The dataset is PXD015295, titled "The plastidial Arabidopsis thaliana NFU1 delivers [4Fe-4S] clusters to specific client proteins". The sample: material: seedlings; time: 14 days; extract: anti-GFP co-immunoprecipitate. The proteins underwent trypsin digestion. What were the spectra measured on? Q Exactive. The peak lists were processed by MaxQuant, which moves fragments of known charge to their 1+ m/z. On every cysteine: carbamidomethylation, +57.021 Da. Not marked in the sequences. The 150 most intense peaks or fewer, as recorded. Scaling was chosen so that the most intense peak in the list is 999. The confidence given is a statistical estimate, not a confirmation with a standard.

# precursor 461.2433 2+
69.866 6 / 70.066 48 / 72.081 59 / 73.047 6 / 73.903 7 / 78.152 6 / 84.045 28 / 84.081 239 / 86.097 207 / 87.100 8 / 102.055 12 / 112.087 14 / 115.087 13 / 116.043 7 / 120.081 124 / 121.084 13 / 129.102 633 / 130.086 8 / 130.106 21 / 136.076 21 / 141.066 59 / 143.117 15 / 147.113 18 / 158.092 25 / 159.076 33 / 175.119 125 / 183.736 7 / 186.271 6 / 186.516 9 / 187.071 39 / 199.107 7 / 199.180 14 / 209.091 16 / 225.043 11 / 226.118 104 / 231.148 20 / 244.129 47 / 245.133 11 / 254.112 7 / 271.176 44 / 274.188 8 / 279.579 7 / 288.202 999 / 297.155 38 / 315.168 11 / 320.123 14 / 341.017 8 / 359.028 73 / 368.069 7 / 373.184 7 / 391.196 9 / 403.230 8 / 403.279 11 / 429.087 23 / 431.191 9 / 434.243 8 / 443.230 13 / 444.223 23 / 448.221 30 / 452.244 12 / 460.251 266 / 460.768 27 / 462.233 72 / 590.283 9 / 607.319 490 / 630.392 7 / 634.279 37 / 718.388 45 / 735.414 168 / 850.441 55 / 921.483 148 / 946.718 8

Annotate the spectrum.
- 175.119: y1 +R
- 288.202: y2 +L
- 403.230: y3 +D
- 607.319: y5 +FG
- 735.414: y6 +K
- 850.441: y7 +D
- 187.071: b2 +AD
- 315.168: b3 +K
- 634.279: b6 +FGD
- 158.092: y1-NH3
- 271.176: y2-NH3
- 718.388: y6-NH3
- 297.155: b3-H2O
- 444.223: b4-H2O
- 159.076: a2
- 921.483: p
- 244.129: int. DK
- 320.123: int. FGD
- 391.196: int. DKF
- 448.221: int. DKFG
- 84.081: imm(K-NH3)
- 86.097: imm(L/I)
- 112.087: imm(R-NH3)
- 120.081: imm(F)
- 87.100: imm(L/I) iso1
- 121.084: imm(F) iso1
- 245.133: int. DK iso1

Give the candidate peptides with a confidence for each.
ADKFGDLR (secure)